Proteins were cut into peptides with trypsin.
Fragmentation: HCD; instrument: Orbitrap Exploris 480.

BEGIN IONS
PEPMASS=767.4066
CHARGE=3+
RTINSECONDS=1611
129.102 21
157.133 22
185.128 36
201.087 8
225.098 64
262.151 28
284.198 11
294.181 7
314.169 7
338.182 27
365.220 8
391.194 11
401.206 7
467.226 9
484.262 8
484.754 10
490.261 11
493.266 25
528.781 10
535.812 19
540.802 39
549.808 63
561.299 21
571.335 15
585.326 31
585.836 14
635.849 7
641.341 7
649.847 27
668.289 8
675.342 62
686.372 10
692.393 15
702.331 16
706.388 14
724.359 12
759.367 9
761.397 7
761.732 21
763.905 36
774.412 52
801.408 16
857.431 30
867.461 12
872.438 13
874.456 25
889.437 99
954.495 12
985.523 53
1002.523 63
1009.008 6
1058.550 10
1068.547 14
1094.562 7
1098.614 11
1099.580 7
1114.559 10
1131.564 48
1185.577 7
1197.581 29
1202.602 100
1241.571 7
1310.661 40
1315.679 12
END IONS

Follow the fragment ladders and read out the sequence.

The precursor m/z of 767.4066 at charge 3+ translates to a neutral mass of 2299.198 Da.

In the y series, reading runs from the C-terminus and begins at water plus a proton (19.018):
y2 262.151: +243.133 = a gap that may be D + K, or R + S (this step gives no order)
y3 391.194: +129.043 = E
y4 490.261: +99.067 = V
y5 561.299: +71.038 = A
y6 675.342: +114.043 = N
y7 774.412: +99.070 = V
y8 889.437: +115.025 = D
y9 1002.523: +113.086 = L/I
y10 1131.564: +129.041 = E
y11 1202.602: +71.038 = A
y12 1315.679: +113.077 = L/I
Between the last y ion and the whole peptide (MH+): 984.53 = residues not identified by this step

b-ion series, N-terminus onward, starting at 1.007 (a proton):
b2 185.128: +184.121 = a gap that may be A + L/I (this step gives no order)
b3 284.198: +99.070 = V
b5 571.335: +287.137 = a gap that may be M + R, or T + W (this step gives no order)
b6 686.372: +115.037 = D
b8 857.431: +171.059 = a gap that may be G + N (this step gives no order)
b9 985.523: +128.092 = K
b10 1098.614: +113.091 = L/I

These singly charged ions give only part of the sequence: <184.121>V<287.137>D<171.059>KLAELDVNAVE<243.133>. L is written for L/I.

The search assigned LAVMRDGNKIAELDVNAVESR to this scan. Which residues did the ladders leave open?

LA accounts for the 184.121 gap (calc. 184.121).
MR accounts for the 287.137 gap (calc. 287.142).
GN accounts for the 171.059 gap (calc. 171.064).
SR accounts for the 243.133 gap (calc. 243.133).
Total: 2299.195 Da calculated, 2299.198 Da from the precursor.

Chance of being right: 0.99
Assigned peaks: y11 1202.602, y8 889.437, b10++ 549.808, y9 1002.523, y6 675.342, b9 985.523, y7 774.412, y10 1131.564, b10-H2O++ 540.802, b14++ 763.905, b2 185.128, b11++ 585.326, b8 857.431, y2 262.151, b12++ 649.847, b9++ 493.266, a2 157.133, y5 561.299, precursor-NH3+++ 761.732, b5 571.335, b13++ 706.388, y12 1315.679, b3 284.198, y4 490.261, y3 391.194, b10 1098.614, b9-NH3++ 484.754, b6 686.372, y19++ 1058.550, internal-AE 201.087, b9-H2O++ 484.262, y11-NH3 1185.577, internal-IAE 314.169, precursor-H2O+++ 761.397, b12-NH3++ 641.341, y18++ 1009.008